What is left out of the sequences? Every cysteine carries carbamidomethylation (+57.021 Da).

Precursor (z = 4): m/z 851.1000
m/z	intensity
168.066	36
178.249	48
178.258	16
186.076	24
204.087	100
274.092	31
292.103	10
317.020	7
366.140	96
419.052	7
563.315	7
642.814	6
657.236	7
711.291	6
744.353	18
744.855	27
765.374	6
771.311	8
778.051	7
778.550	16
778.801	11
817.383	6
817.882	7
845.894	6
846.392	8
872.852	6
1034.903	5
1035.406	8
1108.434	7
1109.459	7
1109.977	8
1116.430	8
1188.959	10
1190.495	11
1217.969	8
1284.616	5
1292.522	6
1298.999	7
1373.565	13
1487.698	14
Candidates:
1) YKNNSDISSTR, glycosylated (about 2117 Da of glycan, composition uncertain) 0.90
Observed mass: 3400.371 Da
Peaks accounted for: 204.087 ox HexNAc; 366.140 ox HexHexNAc; 168.066 ox HexNAc-2H2O; 274.092 ox NeuAc-H2O; 744.855 Y1^2 13C; 186.076 ox HexNAc-H2O; 744.353 Y1^2; 1487.698 Y1; 292.103 ox NeuAc; 846.392 Y2^2 13C; 563.315 y5; 657.236 ox HexHexNAcNeuAc; 845.894 Y2^2; 765.374 y7; 642.814 Y0^2; 817.383 b7-18; 1284.616 Y0

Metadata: Material from Homo sapiens was analysed. The proteins underwent trypsin digestion. Instrument: Orbitrap Fusion Lumos, HCD.